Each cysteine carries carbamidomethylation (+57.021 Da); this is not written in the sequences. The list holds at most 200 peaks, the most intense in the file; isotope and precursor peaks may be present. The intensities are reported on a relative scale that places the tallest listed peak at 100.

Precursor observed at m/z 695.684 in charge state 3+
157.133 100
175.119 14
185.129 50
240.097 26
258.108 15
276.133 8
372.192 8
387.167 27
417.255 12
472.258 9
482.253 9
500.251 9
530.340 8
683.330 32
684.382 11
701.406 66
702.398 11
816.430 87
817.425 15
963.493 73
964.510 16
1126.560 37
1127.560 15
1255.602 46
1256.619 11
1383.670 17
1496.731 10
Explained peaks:
- 175.12: y(1) +R
- 417.26: y(2) +K[GG]
- 530.34: y(3) +L
- 701.41: y(5) +GN
- 816.43: y(6) +D
- 963.49: y(7) +F
- 482.25: y(7)++
- 1126.56: y(8) +Y
- 1255.60: y(9) +E
- 1383.67: y(10) +Q
- 1496.73: y(11) +L
- 185.13: b(2) +AL
- 683.33: y(10)-H2O++
- 157.13: a(2)
- 240.10: int EQ-H2O
- 258.11: int EQ
- 276.13: int QF
- 1127.56: y(8) 13C
Rank 1: ALEQFLQEYFDGNLK[GG]R
Conf.: 0.99
Modified residues: a diglycine remnant of ubiquitin on K15
Molecular formula: C94H141N25O29
From protein: Protein disulfide-isomerase A3 (Pdia3, P27773)
Precursor neutral mass: 2084.030 Da

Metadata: The specimen is from Mus musculus. Conditions of this sample: material: macrophages; treatment: vehicle (PBS); extract: K-ε-GG ubiquitin remnant peptide enrichment. Proteolysis was carried out with trypsin. Acquired on Q Exactive with HCD.